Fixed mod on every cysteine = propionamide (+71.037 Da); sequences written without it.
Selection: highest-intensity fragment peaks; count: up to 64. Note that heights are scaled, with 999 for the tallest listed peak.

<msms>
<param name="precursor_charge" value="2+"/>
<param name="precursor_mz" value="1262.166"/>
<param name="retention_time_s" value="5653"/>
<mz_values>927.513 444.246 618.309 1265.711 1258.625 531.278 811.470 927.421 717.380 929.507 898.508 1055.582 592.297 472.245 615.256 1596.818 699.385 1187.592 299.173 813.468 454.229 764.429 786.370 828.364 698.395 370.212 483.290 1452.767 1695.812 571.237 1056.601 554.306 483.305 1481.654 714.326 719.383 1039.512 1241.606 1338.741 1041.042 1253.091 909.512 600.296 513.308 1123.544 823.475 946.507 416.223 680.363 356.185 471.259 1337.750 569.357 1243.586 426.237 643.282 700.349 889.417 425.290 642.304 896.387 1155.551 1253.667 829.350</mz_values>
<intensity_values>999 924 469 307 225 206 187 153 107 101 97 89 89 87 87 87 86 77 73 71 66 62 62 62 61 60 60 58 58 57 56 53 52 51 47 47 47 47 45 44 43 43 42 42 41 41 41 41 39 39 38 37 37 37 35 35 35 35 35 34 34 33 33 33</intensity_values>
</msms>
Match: NAIAITNISSSDAPLQPLVSSPSLQ (confidence 99%)
PTMs: none
Calculated monoisotopic mass: 2522.3228 Da
Explained intensity: 66%
Source protein: Stromal membrane-associated protein 1 (SMAP1, Q8IYB5)
Location: 132-156
Species: Homo sapiens
Neutral mass: 2522.317 Da
Cleavage: one end was not made by the enzyme
Order taken from the database: N1-I3, T6-N7, S10-D12, P14-L15, P17-L18, P22-Q25
Interpreted peaks: y9 (927.513) | y4 (444.246) | y6 (618.309) | y12 (1265.711) | b13 (1258.625) | y5 (531.278) | b8 (811.470) | y7 (717.380) | b9 (898.508) | y10 (1055.582) | b16 (1596.818) | b12 (1187.592) | b3 (299.173) | b7 (698.395) | b4 (370.212) | b5 (483.290) | b13-17 (1241.606) | y9-18 (909.512) | y6-18 (600.296) | b7-18 (680.363) | y4-18 (426.237) | y7-17 (700.349) | p-17(2+) (1253.667)

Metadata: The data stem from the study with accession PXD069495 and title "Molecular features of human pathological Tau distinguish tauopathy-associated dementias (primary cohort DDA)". The sample derives from Homo sapiens. Sample conditions: material: cerebral cortex; clinical group: chronic traumatic encephalopathy; extract: sarkosyl-insoluble fraction. Digested with trypsin. Which instrument? timsTOF Pro.